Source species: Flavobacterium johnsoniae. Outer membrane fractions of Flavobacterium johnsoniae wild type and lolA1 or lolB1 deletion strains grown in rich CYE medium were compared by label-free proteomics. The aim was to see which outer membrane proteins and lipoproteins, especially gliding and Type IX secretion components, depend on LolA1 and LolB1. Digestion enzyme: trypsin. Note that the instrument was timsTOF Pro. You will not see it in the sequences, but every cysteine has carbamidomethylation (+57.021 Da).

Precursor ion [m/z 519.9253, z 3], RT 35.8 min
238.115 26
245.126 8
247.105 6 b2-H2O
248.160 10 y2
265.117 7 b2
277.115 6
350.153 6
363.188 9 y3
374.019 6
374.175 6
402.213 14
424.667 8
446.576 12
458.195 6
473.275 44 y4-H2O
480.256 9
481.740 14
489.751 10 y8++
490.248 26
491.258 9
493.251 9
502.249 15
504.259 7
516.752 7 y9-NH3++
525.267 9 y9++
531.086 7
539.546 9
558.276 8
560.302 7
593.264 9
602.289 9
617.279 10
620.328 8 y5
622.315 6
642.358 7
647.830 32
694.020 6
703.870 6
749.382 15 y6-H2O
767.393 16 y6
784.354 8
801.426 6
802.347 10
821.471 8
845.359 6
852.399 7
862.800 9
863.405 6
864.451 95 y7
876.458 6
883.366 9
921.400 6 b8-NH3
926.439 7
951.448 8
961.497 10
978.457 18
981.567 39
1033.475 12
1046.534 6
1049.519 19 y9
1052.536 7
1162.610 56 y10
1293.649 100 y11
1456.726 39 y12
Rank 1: TYMLANPFEKDTK
Conf.: 99%
Could also be: none
Precursor mass error: -0.3 ppm | Order not fixed by the main ion series: E9-K10, T12-K13